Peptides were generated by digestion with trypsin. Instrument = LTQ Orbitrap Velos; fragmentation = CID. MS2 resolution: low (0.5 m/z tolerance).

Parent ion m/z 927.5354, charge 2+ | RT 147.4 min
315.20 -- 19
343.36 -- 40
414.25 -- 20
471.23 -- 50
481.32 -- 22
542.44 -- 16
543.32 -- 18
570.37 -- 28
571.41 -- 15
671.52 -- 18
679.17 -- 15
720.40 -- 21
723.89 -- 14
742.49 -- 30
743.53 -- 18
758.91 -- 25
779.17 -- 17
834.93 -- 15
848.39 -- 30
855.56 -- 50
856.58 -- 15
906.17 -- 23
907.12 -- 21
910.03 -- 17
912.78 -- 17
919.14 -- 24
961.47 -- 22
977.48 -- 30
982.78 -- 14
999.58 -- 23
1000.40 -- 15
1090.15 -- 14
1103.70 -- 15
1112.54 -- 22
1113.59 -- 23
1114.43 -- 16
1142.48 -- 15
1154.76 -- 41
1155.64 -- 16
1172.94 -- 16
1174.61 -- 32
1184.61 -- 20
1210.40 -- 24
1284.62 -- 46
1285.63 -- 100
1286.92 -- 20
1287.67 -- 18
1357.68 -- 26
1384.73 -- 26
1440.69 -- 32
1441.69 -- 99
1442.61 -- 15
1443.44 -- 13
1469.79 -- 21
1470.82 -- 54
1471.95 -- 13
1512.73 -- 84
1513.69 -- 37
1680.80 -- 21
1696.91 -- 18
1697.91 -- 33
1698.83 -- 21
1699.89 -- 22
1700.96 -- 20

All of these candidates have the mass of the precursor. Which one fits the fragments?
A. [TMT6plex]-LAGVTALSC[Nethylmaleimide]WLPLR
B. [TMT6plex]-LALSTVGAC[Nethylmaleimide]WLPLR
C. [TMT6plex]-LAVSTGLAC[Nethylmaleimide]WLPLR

Answer: A
Tally of matched b and y ions: 14 for A, 7 for B and 8 for C.

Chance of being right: 99%
Ions assigned:
b3	471.23
b7	855.56
y10	1284.62
b1	343.36
y12	1440.69
b6	742.49
b4	570.37
y7	999.58
y4-NH3	481.32
y8	1112.54
b11	1469.79
b2	414.25
a1	315.20
b6 isotope	743.53
b5	671.52
a4	542.44
b7 isotope	856.58
y7 isotope	1000.40